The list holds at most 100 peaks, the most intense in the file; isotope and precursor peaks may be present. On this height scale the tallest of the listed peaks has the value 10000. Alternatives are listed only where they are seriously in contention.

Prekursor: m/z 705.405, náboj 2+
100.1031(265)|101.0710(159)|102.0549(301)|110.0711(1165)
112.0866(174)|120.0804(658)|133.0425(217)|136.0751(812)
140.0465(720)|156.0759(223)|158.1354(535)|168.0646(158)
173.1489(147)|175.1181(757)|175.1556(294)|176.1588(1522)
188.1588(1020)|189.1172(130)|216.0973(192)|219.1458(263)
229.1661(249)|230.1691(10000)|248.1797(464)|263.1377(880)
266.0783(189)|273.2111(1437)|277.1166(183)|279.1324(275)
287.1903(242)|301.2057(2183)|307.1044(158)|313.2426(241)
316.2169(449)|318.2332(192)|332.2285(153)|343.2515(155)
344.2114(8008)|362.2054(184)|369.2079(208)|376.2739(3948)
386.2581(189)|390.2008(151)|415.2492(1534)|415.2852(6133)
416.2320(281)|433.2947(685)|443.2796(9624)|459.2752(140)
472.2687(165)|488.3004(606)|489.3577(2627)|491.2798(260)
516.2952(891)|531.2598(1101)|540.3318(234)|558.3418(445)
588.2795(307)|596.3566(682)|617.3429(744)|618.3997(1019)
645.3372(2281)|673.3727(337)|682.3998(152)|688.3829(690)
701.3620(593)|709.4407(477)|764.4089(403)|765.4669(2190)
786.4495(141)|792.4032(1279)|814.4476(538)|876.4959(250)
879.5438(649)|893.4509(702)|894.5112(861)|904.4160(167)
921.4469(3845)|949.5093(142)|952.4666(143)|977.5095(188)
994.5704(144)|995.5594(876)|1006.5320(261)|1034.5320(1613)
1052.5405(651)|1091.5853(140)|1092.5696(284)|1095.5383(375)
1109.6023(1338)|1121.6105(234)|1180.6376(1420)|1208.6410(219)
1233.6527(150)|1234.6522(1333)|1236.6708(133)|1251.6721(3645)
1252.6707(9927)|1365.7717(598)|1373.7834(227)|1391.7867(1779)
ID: [TMT6plex]-GEDGLLYGK[TMT6plex], probability 90%
Molecular formula: C58[13C]8H106N12[15N]2O19
Calculated monoisotopic mass: 1408.7968 Da
Protein: Gamma-glutamyltransferase (NEMVEDRAFT_v1g115718, A7SEW7)
Location: 154-162
Species: Nematostella vectensis
Measured neutral mass: 1408.795 Da
Ions assigned: y_1 (376.2739); y_2 (433.2947); y_3 (596.3566); y_4 (709.4407); y_6 (879.5438); y_7 (994.5704); b_1 (287.1903); b_2 (416.2320); b_3 (531.2598); b_4 (588.2795); b_5 (701.3620); b_6 (814.4476); b_7 (977.5095); b_8 (1034.5320); y_2-H2O (415.2852); a_5 (673.3727); a_6 (786.4495); a_7 (949.5093); a_8 (1006.5320); imm. E (102.0549); imm. Y (136.0751); tag ion (230.1691)

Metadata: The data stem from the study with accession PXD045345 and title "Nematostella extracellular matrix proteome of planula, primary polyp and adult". Derived from Nematostella vectensis. The proteins had been digested by trypsin. Which instrument? Q Exactive.